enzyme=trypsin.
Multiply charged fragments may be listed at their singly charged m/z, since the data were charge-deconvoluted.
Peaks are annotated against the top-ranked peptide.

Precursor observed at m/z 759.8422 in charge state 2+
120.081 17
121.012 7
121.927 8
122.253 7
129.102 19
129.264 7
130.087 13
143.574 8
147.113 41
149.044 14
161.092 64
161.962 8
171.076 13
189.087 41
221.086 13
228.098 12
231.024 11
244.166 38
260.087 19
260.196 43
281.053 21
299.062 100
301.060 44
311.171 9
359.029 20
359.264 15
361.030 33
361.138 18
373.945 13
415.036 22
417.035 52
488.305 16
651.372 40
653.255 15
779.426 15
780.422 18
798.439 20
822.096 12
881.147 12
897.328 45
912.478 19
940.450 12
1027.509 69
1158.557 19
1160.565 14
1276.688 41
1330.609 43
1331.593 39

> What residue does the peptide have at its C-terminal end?
K = lysine.

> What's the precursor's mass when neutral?
Evaluating 2 × (m/z − 1.00728) gives 1517.670 Da.

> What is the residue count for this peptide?
Number of residues: 13.

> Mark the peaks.
mz,ion
147.11,y1 +K
260.20,y2 +L
359.26,y3 +V
488.31,y4 +E
651.37,y5 +Y
798.44,y6 +F
912.48,y7 +N
1027.51,y8 +D
1158.56,y9 +M
1330.61,y11 +GD
189.09,b2 +TS
361.14,b4 +GD
129.10,y1-H2O
130.09,y1-NH3
780.42,y6-H2O
171.08,b2-H2O
228.10,b3-H2O
161.09,a2
260.09,int SGD
120.08,immonium F

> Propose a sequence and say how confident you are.
* TSGDMDNFYEVLK | 99%

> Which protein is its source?
Transgelin (LOC118264164, A0A2H1VJF7, Spodoptera frugiperda), residues 45 to 57 (other genes whose proteins hold it: 1).

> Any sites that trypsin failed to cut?
None present.

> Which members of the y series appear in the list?
y1, y2, y3, y4, y5, y6, y7, y8, y9 and y11.

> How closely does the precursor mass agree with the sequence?
Referenced to the computed m/z of 759.8427, the error is -0.6 ppm.